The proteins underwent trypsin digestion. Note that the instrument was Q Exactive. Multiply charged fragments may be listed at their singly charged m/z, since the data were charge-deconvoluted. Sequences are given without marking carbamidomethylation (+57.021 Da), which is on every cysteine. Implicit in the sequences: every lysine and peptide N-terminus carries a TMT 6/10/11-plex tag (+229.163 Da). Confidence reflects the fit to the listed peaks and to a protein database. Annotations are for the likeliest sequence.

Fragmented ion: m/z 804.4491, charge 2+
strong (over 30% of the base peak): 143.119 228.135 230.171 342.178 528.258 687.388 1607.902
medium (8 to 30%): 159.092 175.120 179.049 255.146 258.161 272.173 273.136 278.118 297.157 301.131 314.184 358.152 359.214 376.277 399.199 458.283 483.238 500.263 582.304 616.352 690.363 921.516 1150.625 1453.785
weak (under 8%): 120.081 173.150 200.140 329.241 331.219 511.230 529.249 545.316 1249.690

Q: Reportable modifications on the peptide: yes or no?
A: No, there is none to report.

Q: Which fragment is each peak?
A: 175.120 y1; 230.171 cleaved tag; 255.146 y2-NH3; 272.173 y2; 331.219 a1; 359.214 b1; 458.283 b2; 545.316 b3; 616.352 b4; 687.388 b5; 921.516 y8; 1150.625 y11; 1249.690 y12; 1607.902 p

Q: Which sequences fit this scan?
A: EVSAAPPVEQVPR
Certainty: 99%

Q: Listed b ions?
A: b1, b2, b3, b4 and b5.

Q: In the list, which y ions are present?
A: y1, y2, y8, y11 and y12.

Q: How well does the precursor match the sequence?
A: The m/z calculates to 804.4514, so the error is -2.8 ppm.